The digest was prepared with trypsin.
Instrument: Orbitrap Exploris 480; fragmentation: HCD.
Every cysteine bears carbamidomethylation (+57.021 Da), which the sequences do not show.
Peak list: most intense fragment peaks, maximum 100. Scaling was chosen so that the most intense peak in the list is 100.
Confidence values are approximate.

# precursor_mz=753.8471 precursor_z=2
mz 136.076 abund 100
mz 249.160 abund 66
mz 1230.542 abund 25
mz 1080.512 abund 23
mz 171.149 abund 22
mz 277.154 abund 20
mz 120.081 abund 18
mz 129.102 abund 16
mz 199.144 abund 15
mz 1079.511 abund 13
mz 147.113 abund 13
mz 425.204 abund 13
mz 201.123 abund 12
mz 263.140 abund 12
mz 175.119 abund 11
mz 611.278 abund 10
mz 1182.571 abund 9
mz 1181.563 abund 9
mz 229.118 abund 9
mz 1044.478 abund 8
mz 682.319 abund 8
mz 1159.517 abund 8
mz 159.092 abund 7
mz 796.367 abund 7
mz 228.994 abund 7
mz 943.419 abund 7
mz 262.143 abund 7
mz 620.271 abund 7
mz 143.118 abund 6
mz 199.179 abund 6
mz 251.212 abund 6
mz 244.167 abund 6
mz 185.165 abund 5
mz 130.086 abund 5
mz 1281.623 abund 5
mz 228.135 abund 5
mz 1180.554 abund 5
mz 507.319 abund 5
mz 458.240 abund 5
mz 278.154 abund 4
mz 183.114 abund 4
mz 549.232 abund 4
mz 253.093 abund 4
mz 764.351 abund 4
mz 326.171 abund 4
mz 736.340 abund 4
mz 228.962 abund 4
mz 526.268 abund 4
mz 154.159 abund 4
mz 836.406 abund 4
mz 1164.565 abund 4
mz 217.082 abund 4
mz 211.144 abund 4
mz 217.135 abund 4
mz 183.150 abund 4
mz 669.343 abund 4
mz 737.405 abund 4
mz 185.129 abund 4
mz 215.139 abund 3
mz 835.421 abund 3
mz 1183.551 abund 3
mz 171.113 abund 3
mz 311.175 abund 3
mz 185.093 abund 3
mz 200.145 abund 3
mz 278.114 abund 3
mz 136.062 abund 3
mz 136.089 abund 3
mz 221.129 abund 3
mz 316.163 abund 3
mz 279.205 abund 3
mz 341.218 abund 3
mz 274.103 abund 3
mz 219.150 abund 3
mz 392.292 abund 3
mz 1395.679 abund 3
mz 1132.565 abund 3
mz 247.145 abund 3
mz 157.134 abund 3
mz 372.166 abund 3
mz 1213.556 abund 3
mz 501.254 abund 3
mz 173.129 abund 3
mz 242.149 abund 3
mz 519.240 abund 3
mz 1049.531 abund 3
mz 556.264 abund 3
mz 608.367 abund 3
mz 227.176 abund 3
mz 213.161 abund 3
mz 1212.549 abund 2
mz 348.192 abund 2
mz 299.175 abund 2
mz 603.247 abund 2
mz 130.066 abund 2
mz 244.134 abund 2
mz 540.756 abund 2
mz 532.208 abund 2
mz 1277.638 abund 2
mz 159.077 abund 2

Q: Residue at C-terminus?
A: Lysine, K.

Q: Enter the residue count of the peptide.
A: 12 residues.

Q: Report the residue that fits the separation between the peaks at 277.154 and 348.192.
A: The gap is 71.038, which matches alanine (A), residue mass 71.037.

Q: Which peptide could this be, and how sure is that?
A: YLADTFNAWYDK (confidence 0.99)

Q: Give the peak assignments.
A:
147.113	y1
262.143	y2
425.204	y3
611.278	y4
682.319	y5
796.367	y6
1044.478	y8
1159.517	y9
1230.542	y10
277.154	b2
348.192	b3
129.102	y1-H2O
130.086	y1-NH3
249.160	a2
157.134	LA-CO internal
185.129	LA internal
217.082	DT internal
372.166	NAW internal
120.081	F immonium
136.076	Y immonium
159.092	W immonium

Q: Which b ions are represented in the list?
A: b2 and b3.